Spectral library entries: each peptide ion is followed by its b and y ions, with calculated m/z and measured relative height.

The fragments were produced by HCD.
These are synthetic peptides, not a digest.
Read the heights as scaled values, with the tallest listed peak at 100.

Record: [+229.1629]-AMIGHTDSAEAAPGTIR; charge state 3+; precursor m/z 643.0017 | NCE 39
175.119	20	y1
272.166	5	y5^2
288.203	3	y2
301.207	11	b1
370.210	27	b5^2
389.251	2	y3
420.734	16	b6^2
432.248	31	b2
446.272	4	y4
478.247	39	b7^2
521.763	23	b8^2
543.325	45	y5
545.332	24	b3
557.282	8	b9^2
602.353	100	b4
614.362	22	y6
621.803	12	b10^2
657.321	6	b11^2
685.399	38	y7
739.412	9	b5
814.442	26	y8
840.460	1	b6
885.479	16	y9
955.487	3	b7
972.511	25	y10
1087.538	20	y11
1188.585	14	y12

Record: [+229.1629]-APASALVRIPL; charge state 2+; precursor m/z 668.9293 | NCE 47
229.155	66	y2
301.207	100	b1
342.239	3	y3
398.260	7	b2
469.297	12	b3
470.303	1	y9^2
498.314	26	b8^2
556.329	42	b4
597.408	6	y5
627.366	95	b5
710.492	6	y6
740.450	54	b6
781.529	7	y7
839.519	14	b7
868.561	9	y8
939.599	9	y9
1036.651	27	y10
1108.704	2	b9

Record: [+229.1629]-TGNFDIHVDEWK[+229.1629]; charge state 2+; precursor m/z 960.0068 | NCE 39
331.218	11	b1
376.276	41	y1
388.239	8	b2
502.282	17	b3
507.764	3	b7^2
521.780	2	y6^2
562.355	30	y2
614.812	5	b9^2
649.351	8	b4
679.333	1	b10^2
691.398	31	y3
764.378	100	b5
806.425	26	y4
877.462	26	b6
905.493	17	y5
1014.521	21	b7
1042.552	16	y6
1113.589	5	b8
1155.636	10	y7
1228.616	12	b9
1270.663	1	y8
1357.659	3	b10
1588.796	1	y11

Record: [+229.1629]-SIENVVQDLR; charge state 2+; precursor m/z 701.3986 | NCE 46
175.119	51	y1
288.203	100	y2
317.202	32	b1
403.230	2	y3
430.286	16	b2
559.329	30	b3
630.357	2	y5
673.372	53	b4
729.425	2	y6
772.440	14	b5
843.468	3	y7
871.509	3	b6
972.511	2	y8

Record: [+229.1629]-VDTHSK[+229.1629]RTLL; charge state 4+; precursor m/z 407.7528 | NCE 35
132.102	6	y1
245.186	1	y2
329.239	15	b1
341.690	3	b4^2
361.899	22	y7^3
385.206	1	b5^2
395.582	10	y8^3
428.259	3	b7^3
430.300	7	y5^2
444.266	100	b2
461.942	3	b8^3
473.816	94	y6^2
499.637	1	b9^3
542.345	21	y7^2
545.313	15	b3
592.869	2	y8^2
650.383	4	y9^2

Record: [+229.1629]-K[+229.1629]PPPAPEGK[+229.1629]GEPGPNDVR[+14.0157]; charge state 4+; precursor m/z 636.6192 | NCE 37
189.135	14	y1
288.203	100	y2
294.218	39	b1^2
342.744	20	b2^2
384.704	2	y7^2
391.270	4	b3^2
403.230	1	y3
475.315	27	b5^2
530.671	2	b9^3
532.284	4	y13^3
549.678	2	b10^3
587.428	40	b1
592.692	23	b11^3
614.326	2	y5
620.665	11	y16^3
625.043	2	b12^3
644.050	5	b13^3
653.016	9	y17^3
671.347	2	y6
684.481	1	b2
684.875	6	y11^2
714.416	1	b15^3
749.397	1	y12^2
752.758	29	b16^3
768.400	15	y7
797.923	17	y13^2
833.442	3	y14^2
881.968	13	y15^2
888.535	7	b11^2
930.494	11	y16^2
949.624	4	b5
954.464	2	y9
979.021	11	y17^2

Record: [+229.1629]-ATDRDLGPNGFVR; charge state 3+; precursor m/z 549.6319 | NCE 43
175.119	100	y1
274.187	13	y2
301.207	33	b1
337.195	10	b4^2
345.190	4	y6^2
394.709	24	b5^2
402.255	25	b2
421.256	4	y3
451.251	4	b6^2
478.277	19	y4
479.761	40	b7^2
517.282	54	b3
528.288	3	b8^2
565.807	4	y10^2
585.309	12	b9^2
592.320	21	y5
613.820	9	b10^2
689.373	20	y6
736.888	2	b12^2
746.394	36	y7
788.410	3	b5
859.478	19	y8
958.516	4	b7
974.505	7	y9

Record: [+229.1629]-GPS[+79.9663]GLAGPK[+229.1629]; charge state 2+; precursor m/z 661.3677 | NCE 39
287.192	89	b1
376.276	40	y1
384.244	10	b2
473.328	69	y2
530.350	100	y3
601.387	73	y4
714.471	9	y5
721.348	6	b5
771.493	35	y6
792.385	3	b6

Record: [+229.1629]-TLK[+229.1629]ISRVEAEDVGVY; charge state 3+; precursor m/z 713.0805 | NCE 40
182.081	56	y1
281.150	7	y2
331.218	12	b1
401.284	7	b3^2
444.302	5	b2
457.826	7	b4^2
501.342	5	b5^2
579.392	6	b6^2
628.926	2	b7^2
693.448	15	b8^2
728.966	6	b9^2
793.488	17	b10^2
801.560	4	b3
851.001	100	b11^2
900.535	7	b12^2
914.644	1	b4
929.046	23	b13^2

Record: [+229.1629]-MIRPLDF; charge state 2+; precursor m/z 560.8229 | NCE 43
166.086	26	y1
281.113	15	y2
361.211	100	b1
364.228	6	b4^2
420.770	15	b5^2
474.295	64	b2
478.283	51	b6^2
491.250	21	y4
647.351	8	y5
760.435	15	y6

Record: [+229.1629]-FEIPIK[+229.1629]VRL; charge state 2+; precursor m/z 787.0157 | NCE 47
288.203	5	y2
377.239	44	b1
387.271	6	y3
477.837	3	y6^2
506.281	100	b2
619.365	26	b3
716.418	5	b4
744.529	3	y4
829.502	4	b5
954.666	31	y6
1067.750	11	y7
1196.793	4	y8